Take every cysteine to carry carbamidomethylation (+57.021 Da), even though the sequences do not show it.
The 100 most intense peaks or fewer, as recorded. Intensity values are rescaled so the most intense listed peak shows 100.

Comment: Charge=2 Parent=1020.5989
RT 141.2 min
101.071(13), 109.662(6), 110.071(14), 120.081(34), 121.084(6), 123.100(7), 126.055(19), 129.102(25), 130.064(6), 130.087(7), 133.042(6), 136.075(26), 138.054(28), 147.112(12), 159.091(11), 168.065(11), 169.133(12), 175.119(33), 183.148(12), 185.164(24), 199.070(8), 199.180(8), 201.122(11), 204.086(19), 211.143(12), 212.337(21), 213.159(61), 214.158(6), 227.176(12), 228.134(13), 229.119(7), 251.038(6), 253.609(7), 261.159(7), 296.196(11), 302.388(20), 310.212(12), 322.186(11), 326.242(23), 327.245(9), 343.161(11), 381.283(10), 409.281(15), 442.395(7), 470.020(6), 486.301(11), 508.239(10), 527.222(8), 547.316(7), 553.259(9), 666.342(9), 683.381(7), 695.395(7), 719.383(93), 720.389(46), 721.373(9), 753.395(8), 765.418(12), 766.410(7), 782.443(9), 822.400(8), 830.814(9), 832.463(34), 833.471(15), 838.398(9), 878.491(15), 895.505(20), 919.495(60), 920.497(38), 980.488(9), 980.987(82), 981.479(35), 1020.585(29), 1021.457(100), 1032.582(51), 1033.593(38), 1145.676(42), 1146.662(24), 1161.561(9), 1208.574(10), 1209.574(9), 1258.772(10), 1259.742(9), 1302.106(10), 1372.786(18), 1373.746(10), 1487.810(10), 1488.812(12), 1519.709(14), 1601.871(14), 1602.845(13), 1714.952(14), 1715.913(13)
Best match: VLILNDNLLLSLPSNVFR (99%)
Modified residues: none; Theoretical neutral mass: 2039.1779 Da; Share of listed intensity explained: 53%; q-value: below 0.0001; Order not shown by the fragments: V1-L2, P13-V16
Identified fragments:
- 120.08: Imm-F
- 121.08: Imm-F isotope
- 175.12: y1
- 183.15: internal LP-CO
- 185.16: a2
- 199.18: internal LI-CO
- 201.12: internal LS
- 211.14: internal LP
- 213.16: b2
- 214.16: b2 isotope
- 227.18: internal LI
- 228.13: internal LN
- 322.19: y2
- 326.24: b3
- 327.25: b3 isotope
- 343.16: internal LND
- 719.38: y6
- 720.39: y6 isotope
- 765.42: b7-NH3
- 766.41: b7-NH3 isotope
- 782.44: b7
- 832.46: y7
- 833.47: y7 isotope
- 878.49: b8-NH3
- 895.51: b8
- 919.50: y8
- 920.50: y8 isotope
- 1020.59: precursor++
- 1032.58: y9
- 1033.59: y9 isotope
- 1145.68: y10
- 1146.66: y10 isotope
- 1258.77: y11
- 1372.79: y12
- 1487.81: y13
- 1488.81: y13 isotope
- 1601.87: y14
- 1714.95: y15

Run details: Organisms in this study: Mus musculus and Rattus norvegicus. Proteins were subjected to digestion with trypsin. Acquired with HCD fragmentation.